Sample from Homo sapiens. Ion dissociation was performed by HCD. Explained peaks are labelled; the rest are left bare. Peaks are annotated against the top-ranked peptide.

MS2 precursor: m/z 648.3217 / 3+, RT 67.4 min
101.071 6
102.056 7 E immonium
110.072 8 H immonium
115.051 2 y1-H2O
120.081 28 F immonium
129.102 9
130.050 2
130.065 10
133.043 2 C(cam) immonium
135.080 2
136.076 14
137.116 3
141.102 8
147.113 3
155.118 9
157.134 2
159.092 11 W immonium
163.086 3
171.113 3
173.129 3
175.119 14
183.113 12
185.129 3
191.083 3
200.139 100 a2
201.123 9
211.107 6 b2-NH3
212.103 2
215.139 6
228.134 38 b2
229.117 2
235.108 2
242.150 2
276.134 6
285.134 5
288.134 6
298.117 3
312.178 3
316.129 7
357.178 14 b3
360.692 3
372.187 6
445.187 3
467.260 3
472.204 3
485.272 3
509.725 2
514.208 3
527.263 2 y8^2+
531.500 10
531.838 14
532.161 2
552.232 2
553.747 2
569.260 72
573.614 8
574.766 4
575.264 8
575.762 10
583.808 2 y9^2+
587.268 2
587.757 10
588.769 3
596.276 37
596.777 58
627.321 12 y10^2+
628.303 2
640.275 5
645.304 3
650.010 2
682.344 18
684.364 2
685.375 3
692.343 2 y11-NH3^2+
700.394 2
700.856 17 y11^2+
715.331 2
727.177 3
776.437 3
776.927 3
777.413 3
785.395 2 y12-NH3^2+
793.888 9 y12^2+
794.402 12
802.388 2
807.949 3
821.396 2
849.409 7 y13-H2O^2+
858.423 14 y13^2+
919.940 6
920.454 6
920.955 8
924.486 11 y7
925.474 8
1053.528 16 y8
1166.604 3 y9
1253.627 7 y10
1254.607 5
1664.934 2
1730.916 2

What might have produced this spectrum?
NIEWFSIEKLPC[+57.0215]HRN
Posterior probability: 0.99

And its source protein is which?
m7GpppN-mRNA hydrolase (DCP2, Q8IU60), residues 196 to 210.

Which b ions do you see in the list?
b2 and b3.

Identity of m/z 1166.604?
Assignment for m/z 1166.604: y9, i.e. the last 9 residues (IEKLPCHRN), charge 1+.